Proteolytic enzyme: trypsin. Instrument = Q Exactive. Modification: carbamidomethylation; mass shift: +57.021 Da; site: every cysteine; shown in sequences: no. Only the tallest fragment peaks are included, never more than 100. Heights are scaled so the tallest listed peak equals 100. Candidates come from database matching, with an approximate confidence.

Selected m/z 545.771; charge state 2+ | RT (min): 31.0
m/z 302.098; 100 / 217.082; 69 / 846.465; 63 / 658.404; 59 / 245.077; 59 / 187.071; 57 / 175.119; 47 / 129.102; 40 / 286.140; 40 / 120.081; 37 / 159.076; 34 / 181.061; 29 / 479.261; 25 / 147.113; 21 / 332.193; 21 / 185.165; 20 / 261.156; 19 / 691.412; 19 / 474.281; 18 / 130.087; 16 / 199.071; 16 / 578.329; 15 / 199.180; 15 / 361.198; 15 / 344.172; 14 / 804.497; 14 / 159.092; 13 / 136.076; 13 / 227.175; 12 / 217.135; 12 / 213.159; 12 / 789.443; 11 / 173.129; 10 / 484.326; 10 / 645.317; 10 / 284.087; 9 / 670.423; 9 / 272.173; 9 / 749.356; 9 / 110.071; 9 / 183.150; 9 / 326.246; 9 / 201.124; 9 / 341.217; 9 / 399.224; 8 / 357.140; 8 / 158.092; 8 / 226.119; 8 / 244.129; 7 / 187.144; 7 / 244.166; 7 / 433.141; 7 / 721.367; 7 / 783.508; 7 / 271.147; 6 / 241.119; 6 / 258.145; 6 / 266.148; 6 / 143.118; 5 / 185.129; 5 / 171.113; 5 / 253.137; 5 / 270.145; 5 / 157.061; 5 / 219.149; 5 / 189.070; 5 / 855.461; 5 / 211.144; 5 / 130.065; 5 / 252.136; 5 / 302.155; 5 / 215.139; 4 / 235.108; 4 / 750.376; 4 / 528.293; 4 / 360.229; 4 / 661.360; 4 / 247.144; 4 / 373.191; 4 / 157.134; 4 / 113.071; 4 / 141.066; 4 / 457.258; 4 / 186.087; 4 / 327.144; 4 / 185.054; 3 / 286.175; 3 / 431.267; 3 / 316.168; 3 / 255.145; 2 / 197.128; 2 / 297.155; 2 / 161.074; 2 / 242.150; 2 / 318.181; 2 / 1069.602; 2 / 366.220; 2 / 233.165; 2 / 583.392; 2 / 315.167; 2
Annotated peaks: 175.12 (y1), 361.20 (y2), 474.28 (y3), 658.40 (y5), 789.44 (y6), 846.47 (y7), 245.08 (b2), 302.10 (b3), 433.14 (b4), 158.09 (y1-NH3), 344.17 (y2-NH3), 457.26 (y3-NH3), 528.29 (y4-NH3), 284.09 (b3-H2O), 217.08 (a2), 302.16 (internal GMI), 316.17 (internal MIA), 373.19 (internal GMIA), 159.09 (imm W)
Possible peptides: {"DEGMIALWR": "65%", "DEGMLALWR": "35%"}
Neutral mass: 1089.527 Da
Likely co-fragmented peptide: DAVLLVFANK (2+, m/z 545.32): 147.11 (y1), 187.07 (b2), 261.16 (y2), 286.14 (b3), 332.19 (y3), 399.22 (b4), 479.26 (y4), 578.33 (y5), 691.41 (y6), 804.50 (y7)